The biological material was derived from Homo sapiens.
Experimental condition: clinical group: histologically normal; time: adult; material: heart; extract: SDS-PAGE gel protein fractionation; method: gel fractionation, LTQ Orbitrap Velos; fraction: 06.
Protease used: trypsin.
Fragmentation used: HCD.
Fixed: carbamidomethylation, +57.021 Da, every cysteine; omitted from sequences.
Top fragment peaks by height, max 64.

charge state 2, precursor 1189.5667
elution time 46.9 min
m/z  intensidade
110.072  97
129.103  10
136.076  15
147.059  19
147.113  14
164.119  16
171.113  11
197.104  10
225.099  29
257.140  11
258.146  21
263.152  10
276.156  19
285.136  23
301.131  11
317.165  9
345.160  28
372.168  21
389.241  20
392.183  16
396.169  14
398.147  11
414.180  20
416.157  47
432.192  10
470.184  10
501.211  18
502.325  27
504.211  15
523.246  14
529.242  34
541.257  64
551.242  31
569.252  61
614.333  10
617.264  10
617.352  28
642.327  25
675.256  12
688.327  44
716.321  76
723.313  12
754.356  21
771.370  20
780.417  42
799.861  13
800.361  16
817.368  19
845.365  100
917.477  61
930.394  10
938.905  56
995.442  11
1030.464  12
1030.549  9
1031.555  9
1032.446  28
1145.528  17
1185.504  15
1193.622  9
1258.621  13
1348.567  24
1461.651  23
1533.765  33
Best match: [+43.0058]-VAMSHFEPNEYIHYDLLEK, confident, 99%
Modified residues: carbamylation on the N-terminus; Chemical formula: C108H156N26O33S; Matched intensity: 82%; Cleavages seen: 14 of 18; Protein's organism: Homo sapiens; Observed mass: 2377.119 Da; Stretches of unproven order: V1-M3, P8-E10
What each peak is: H immonium (110.072), y1-H2O (129.103), Y immonium (136.076), y1 (147.113), int. SH-CO (197.104), int. SH (225.099), int. HF-CO (257.140), y2-H2O (258.146), y2 (276.156), int. HF (285.136), int. HY (301.131), a3 (317.165), b3 (345.160), int. SHF (372.168), y3 (389.241), int. YDL (392.183), b4-H2O (414.180), int. HYD (416.157), b4 (432.192), int. SHFE (501.211), y4 (502.325), int. PNEY (504.211), int. IHYD (529.242), a5 (541.257), b5-H2O (551.242), b5 (569.252), y5 (617.352), a6 (688.327), b6 (716.321), int. PNEYIH (754.356), y6 (780.417), b13 2+ (799.861), b13 2+ 13C (800.361), a7 (817.368), b7 (845.365), y7 (917.477), b15-NH3 2+ (930.394), b15 2+ (938.905), b16 2+ (995.442), b10 (1185.504), y9 (1193.622), b11 (1348.567), b12 (1461.651), y12 (1533.765)